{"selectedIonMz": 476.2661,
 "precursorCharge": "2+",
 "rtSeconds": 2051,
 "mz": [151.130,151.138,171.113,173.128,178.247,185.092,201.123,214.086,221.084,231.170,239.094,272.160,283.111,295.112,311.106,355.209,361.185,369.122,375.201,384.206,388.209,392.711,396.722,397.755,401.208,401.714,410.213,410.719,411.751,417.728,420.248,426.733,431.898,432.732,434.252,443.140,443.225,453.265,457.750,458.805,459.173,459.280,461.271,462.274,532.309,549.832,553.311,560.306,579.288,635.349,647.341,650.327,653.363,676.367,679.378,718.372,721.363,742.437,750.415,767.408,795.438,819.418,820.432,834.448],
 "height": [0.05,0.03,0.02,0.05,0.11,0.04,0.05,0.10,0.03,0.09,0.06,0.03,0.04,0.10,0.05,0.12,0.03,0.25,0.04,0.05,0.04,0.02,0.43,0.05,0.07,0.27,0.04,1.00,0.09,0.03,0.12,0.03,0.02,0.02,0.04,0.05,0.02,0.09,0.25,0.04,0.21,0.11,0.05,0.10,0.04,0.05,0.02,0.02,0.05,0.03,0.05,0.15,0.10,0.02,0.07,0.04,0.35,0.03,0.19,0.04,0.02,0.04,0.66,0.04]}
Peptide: GPTSHVAAVL, probable, 90%
Elemental formula: C42H70N12O13
Calculated mass: 950.5185 Da
Share of listed intensity explained: 40%
Backbone bonds with an ion: 4 of 9
From protein: Single Ig IL-1-related receptor (SIGIRR, Q6IA17)
Stretches of unproven order: G1-V6
Peak assignments: 410.719 [b(9)(2+)] | 820.432 [b(9)] | 721.363 [b(8)] | 401.714 [b(9)-H2O(2+)] | 650.327 [b(7)] | 231.170 [y(2)] | 579.288 [b(6)] | 361.185 [b(8)(2+)]

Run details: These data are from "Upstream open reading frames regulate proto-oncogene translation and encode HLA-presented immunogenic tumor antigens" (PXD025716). Source organism: Homo sapiens. The sample: material: CD34-enriched hematopoietic progenitor cells from mobilized blood; clinical group: benign (no hematological malignancy); extract: HLA class I peptides (W6/32 immunoaffinity); method: nano-LC-MS/MS, Orbitrap Fusion Lumos, CID, positive. Enzyme: none (no digestion step). The method of fragmentation was CID.